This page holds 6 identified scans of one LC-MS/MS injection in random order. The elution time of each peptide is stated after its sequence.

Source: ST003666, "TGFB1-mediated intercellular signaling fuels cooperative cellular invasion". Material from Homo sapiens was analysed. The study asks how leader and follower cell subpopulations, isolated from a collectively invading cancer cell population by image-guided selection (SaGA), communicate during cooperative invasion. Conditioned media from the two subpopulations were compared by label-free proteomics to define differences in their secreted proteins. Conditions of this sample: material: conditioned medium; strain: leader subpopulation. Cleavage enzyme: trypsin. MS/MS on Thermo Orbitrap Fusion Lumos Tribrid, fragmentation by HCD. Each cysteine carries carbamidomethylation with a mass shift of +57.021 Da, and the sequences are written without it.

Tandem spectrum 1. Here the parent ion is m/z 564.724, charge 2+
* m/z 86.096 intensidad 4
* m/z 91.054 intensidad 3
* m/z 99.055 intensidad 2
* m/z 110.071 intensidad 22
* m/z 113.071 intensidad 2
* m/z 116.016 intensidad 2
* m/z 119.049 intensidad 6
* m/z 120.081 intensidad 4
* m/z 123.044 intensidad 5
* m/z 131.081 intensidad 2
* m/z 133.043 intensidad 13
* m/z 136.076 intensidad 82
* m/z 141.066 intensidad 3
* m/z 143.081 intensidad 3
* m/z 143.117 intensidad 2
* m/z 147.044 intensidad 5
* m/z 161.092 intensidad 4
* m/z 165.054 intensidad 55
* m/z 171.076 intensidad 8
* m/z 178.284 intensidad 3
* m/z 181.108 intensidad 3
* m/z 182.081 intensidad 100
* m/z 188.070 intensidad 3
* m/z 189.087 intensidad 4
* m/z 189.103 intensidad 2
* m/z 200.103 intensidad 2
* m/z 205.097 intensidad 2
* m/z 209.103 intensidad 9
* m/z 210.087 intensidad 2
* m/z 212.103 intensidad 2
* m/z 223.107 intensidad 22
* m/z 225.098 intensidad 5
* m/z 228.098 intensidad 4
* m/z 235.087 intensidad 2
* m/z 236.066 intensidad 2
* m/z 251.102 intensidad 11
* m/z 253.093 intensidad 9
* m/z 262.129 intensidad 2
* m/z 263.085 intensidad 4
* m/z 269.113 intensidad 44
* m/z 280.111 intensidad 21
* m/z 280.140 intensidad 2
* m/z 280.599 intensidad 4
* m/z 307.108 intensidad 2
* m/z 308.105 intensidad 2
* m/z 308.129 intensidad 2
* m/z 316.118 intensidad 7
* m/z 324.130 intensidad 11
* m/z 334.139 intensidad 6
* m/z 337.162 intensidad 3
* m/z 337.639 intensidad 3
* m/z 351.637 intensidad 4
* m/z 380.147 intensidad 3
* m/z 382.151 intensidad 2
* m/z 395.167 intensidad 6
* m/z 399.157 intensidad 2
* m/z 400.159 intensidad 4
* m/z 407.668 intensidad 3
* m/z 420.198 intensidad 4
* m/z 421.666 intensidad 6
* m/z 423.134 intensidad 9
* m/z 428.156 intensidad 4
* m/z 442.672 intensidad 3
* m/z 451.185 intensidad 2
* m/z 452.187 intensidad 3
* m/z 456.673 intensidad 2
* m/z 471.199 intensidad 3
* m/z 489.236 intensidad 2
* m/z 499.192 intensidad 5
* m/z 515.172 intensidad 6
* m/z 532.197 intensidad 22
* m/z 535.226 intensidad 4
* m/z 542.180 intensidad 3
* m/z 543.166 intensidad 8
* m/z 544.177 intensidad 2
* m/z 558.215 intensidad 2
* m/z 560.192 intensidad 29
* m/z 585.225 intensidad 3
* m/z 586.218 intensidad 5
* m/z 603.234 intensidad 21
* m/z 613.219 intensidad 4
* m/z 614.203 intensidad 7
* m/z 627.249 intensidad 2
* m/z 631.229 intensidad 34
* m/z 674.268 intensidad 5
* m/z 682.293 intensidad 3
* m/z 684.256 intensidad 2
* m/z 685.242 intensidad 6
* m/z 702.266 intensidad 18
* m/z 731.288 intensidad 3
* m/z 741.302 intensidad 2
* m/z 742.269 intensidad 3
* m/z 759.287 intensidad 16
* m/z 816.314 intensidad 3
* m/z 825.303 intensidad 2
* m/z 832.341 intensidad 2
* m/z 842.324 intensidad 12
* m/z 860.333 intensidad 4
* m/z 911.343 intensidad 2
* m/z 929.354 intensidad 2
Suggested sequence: CFDHAAGTSY
Match probability: 0.99
Ions assigned: H immonium = 110.071, F immonium = 120.081, a1 = 133.043, Y immonium = 136.076, AA internal = 143.081, TS-CO internal = 161.092, TS-H2O internal = 171.076, HA-CO internal = 181.108, y1 = 182.081, TS internal = 189.087, AAG internal = 200.103, HA internal = 209.103, DH-CO internal = 225.098, y2-H2O = 251.102, DH internal = 253.093, y2 = 269.113, a2 = 280.111, HAA internal = 280.140, b2 = 308.105, b5++ = 316.118, DHA internal = 324.130, HAAG internal = 337.162, b6++ = 351.637, b7++ = 380.147, DHAA internal = 395.167, FDH internal = 400.159, b8-H2O++ = 421.666, b3 = 423.134, FDHA internal = 471.199, a4 = 532.197, b4-H2O = 542.180, b4 = 560.192, a5 = 603.234, b5-H2O = 613.219, b5 = 631.229, a6 = 674.268, b6-H2O = 684.256, b6 = 702.266, a7 = 731.288, b7 = 759.287, a8 = 832.341, b8-H2O = 842.324, b8 = 860.333, b9-H2O = 929.354
tR = 9.0 min

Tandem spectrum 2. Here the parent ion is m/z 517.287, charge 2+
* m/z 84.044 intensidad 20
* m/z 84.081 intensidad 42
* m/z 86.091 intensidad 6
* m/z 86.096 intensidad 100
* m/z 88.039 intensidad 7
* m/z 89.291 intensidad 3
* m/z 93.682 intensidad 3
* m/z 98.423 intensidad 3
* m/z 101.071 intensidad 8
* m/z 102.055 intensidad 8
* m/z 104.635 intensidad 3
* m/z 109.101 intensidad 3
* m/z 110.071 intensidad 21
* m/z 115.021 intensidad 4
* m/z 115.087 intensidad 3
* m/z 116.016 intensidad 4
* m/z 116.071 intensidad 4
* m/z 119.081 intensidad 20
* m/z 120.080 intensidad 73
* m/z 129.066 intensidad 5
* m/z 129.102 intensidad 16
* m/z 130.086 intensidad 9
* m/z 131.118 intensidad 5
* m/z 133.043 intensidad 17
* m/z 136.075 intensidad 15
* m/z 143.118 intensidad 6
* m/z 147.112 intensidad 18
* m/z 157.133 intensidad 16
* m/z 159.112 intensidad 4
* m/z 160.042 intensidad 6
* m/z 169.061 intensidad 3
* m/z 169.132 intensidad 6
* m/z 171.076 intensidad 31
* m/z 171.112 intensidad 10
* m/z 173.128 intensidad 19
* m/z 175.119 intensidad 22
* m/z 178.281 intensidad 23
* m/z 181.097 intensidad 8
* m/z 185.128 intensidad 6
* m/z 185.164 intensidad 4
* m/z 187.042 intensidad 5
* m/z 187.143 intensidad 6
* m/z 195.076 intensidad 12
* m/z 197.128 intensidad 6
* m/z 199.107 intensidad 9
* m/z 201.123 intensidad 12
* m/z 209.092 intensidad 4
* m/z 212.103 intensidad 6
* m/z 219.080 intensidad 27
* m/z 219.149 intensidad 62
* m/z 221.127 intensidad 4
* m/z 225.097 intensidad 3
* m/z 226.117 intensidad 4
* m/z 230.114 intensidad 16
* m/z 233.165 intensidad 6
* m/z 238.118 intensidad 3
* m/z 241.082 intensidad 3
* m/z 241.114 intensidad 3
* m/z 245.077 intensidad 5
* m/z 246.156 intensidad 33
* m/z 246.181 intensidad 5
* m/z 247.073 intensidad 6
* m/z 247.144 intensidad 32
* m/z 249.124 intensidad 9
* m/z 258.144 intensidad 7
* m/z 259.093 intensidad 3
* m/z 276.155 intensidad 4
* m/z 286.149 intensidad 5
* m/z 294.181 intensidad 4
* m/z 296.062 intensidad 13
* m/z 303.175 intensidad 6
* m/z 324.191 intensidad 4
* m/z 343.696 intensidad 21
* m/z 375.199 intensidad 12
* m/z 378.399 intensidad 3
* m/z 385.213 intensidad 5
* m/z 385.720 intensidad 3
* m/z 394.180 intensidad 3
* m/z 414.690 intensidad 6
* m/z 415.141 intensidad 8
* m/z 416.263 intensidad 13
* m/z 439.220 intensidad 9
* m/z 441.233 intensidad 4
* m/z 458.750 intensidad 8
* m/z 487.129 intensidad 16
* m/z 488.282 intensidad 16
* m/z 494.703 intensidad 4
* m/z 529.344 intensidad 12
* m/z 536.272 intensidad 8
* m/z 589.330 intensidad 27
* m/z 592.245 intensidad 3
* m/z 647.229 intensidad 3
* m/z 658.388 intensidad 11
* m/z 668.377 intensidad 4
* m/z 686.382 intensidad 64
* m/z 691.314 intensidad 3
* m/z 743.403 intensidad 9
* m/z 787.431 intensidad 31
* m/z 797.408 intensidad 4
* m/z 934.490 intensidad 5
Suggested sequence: VFTPTIEAR
Match probability: 0.99
Ions assigned: E-H2O immonium = 84.044, L/I immonium = 86.096, E immonium = 102.055, F immonium = 120.080, TP-CO internal = 171.112, y1 = 175.119, TP-H2O internal = 181.097, TP internal = 199.107, a2 = 219.149, FT-CO internal = 221.127, y2 = 246.156, b2 = 247.144, FT internal = 249.124, y6++ = 343.696, y3 = 375.199, y7-H2O++ = 385.213, PTIE internal = 441.233, y8-H2O++ = 458.750, y4 = 488.282, y5 = 589.330, y6-H2O = 668.377, y6 = 686.382, y7 = 787.431, y8 = 934.490
tR = 20.5 min

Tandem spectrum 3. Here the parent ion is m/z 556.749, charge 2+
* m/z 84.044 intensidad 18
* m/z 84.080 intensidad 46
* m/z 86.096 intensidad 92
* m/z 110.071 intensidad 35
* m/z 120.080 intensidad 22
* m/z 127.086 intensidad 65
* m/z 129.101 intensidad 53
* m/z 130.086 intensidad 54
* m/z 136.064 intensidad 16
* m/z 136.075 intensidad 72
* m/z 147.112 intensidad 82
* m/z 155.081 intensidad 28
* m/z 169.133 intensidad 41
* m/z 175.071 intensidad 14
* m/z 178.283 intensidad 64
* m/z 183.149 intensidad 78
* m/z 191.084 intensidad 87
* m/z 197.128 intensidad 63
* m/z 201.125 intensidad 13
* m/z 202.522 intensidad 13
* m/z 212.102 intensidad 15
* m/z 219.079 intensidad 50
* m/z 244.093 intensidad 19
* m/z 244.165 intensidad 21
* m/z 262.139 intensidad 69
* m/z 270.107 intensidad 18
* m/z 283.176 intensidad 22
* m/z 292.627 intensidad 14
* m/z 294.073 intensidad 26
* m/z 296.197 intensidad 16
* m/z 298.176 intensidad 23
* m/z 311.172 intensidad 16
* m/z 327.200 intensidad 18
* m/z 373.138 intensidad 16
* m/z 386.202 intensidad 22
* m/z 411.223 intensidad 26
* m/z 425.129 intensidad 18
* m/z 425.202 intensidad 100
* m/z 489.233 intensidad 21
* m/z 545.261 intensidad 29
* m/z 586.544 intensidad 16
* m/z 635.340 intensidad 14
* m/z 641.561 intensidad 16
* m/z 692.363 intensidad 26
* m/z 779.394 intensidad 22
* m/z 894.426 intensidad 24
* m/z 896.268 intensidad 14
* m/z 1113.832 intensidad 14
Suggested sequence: M(+15.99)ADSGPIYDK
Match probability: 0.99
Ions assigned: K-NH3 immonium = 84.080, L/I immonium = 86.096, y1-H2O = 129.101, y1-NH3 = 130.086, Y immonium = 136.075, y1 = 147.112, b2-CH4SO = 155.081, a2 = 191.084, b2 = 219.079, y2 = 262.139, b3-CH4SO = 270.107, y3 = 425.202, PIYD internal = 489.233, y5 = 635.340, y6 = 692.363, y7 = 779.394, y8 = 894.426
tR = 6.2 min

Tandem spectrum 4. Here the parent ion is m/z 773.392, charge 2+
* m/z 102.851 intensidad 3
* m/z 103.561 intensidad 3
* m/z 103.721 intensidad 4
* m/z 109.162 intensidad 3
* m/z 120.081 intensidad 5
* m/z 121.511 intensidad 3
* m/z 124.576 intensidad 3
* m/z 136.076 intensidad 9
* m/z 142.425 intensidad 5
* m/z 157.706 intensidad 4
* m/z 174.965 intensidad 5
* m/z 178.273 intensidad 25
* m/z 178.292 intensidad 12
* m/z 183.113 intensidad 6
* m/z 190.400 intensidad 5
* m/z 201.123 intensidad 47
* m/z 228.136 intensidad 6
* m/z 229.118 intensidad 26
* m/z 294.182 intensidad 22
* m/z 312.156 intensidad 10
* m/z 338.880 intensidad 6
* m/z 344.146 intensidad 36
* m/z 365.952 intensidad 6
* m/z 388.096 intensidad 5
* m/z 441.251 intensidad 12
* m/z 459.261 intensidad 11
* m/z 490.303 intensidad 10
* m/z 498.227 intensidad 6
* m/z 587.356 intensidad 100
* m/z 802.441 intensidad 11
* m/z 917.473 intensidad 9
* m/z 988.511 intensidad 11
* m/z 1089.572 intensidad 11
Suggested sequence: DLDLTADSQPPVFK
Match probability: 0.99
Ions assigned: F immonium = 120.081, a2 = 201.123, b2 = 229.118, y2 = 294.182, b3 = 344.146, PPVF internal = 441.251, y4 = 490.303, y5 = 587.356, y7 = 802.441, y8 = 917.473, y9 = 988.511
tR = 39.6 min

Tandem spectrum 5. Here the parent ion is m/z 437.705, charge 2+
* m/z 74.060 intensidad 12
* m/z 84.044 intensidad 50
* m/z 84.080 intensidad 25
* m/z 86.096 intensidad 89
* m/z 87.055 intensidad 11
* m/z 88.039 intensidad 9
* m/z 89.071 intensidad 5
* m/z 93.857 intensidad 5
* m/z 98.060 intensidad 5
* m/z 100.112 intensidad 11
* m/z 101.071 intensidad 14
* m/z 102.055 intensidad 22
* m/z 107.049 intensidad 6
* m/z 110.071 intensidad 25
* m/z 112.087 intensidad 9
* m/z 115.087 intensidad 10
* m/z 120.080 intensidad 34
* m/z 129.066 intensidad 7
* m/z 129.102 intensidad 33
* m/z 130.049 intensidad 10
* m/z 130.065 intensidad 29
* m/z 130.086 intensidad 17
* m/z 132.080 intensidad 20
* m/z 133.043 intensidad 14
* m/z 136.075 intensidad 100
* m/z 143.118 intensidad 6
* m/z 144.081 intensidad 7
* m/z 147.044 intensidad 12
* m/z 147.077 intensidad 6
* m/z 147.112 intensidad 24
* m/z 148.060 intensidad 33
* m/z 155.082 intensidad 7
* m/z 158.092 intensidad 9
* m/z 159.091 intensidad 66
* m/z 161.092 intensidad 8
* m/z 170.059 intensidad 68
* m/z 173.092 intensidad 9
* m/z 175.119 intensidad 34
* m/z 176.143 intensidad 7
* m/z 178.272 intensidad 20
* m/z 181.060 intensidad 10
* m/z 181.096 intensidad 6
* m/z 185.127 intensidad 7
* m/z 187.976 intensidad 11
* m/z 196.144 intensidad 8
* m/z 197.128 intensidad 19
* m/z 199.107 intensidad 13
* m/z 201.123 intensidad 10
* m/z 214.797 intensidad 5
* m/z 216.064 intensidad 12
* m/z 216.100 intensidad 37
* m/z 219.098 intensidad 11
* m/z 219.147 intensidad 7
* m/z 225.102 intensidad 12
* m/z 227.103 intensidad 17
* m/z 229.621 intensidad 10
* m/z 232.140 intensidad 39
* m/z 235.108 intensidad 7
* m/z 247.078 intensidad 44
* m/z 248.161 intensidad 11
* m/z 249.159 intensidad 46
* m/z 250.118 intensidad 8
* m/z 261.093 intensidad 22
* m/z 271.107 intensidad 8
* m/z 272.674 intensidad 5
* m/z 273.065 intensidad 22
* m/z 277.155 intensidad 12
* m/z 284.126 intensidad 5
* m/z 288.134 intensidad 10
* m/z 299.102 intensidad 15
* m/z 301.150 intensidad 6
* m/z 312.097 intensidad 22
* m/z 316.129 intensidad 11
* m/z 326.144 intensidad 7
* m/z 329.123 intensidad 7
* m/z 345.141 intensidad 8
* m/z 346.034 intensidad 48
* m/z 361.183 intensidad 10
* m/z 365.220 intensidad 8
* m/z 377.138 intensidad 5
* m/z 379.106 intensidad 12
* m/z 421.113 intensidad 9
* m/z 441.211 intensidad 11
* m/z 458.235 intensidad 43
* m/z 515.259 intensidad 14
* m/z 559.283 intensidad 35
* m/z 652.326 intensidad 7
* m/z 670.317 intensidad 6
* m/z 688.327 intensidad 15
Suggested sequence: WETPEGR
Match probability: 0.99
Ions assigned: T immonium = 74.060, E-H2O immonium = 84.044, E immonium = 102.055, R-NH3 immonium = 112.087, y1-NH3 = 158.092, W immonium = 159.091, y1 = 175.119, y4++ = 229.621, y2 = 232.140, a2 = 288.134, b2 = 316.129, y3 = 361.183, y4-NH3 = 441.211, y4 = 458.235, y5 = 559.283, y6-H2O = 670.317, y6 = 688.327
tR = 6.9 min

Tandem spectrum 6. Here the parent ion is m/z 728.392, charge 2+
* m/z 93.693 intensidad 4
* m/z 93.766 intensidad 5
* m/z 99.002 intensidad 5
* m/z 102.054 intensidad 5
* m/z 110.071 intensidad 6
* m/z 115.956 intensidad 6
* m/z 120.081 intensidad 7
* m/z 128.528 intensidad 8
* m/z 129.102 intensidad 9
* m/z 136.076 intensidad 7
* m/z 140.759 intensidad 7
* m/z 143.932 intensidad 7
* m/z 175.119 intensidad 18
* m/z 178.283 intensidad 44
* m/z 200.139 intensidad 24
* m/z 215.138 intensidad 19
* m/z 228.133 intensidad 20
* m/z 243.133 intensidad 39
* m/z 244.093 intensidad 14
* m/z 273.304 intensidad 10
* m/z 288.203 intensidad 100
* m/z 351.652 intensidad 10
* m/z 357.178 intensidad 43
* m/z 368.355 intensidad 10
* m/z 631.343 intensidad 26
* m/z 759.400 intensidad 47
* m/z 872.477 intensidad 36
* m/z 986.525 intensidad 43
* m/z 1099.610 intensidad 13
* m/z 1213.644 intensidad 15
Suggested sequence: IENLNIQVEDIR
Match probability: 0.99
Ions assigned: E immonium = 102.054, y1 = 175.119, NL-CO internal = 200.139, a2 = 215.138, NL internal = 228.133, b2 = 243.133, EN internal = 244.093, y2 = 288.203, b3 = 357.178, y5 = 631.343, y6 = 759.400, y7 = 872.477, y8 = 986.525, y9 = 1099.610, y10 = 1213.644
tR = 34.4 min